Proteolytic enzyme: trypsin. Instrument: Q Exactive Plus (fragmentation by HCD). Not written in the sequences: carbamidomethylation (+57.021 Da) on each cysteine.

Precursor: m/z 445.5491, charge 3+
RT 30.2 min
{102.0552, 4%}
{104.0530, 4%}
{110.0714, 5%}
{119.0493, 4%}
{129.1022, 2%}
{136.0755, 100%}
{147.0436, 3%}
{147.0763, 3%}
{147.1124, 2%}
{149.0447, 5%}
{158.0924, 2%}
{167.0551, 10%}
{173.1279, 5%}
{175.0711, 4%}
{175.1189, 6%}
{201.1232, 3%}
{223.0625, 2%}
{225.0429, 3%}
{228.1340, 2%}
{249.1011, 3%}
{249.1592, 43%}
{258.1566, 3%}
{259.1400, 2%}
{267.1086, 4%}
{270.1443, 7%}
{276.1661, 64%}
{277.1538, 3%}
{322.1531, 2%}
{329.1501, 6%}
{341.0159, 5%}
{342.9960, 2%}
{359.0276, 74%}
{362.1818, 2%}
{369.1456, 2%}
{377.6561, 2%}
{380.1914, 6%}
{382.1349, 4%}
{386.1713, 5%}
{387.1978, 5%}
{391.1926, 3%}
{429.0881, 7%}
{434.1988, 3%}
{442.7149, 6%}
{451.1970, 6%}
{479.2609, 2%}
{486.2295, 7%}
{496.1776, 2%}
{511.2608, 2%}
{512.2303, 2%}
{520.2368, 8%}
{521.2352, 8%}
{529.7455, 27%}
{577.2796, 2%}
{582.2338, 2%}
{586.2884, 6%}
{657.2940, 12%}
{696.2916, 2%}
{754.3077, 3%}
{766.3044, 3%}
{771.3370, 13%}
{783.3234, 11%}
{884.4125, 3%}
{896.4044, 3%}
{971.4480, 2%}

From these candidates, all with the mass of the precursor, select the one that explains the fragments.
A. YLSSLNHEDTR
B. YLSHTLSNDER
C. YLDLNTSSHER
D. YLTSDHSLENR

Option: A; peptide: YLSSLNHEDTR. Compare the matched b and y ions: 15 for A, 6 for B, 4 for C and 4 for D.

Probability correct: 99%
Assignments: 102.06 = Imm-E, 110.07 = Imm-H, 136.08 = Imm-Y, 147.08 = int SS-28, 158.09 = y1-17, 173.13 = int LS-28, 175.07 = int SS, 175.12 = y1, 201.12 = int LS, 228.13 = int LN, 249.16 = a2, 258.16 = y2-18, 259.14 = b2-18, 267.11 = int HE, 276.17 = y2, 277.15 = b2, 329.15 = y5^2+, 377.66 = y6-17^2+, 382.13 = int HED, 386.17 = y6^2+, 391.19 = y3, 434.20 = y7-17^2+, 442.71 = y7^2+, 486.23 = y8^2+, 496.18 = int NHED, 520.24 = y4, 521.24 = b9-18^2+, 529.75 = y9^2+, 577.28 = y10-18^2+, 586.29 = y10^2+, 657.29 = y5, 754.31 = y6-17, 771.34 = y6, 884.41 = y7, 971.45 = y8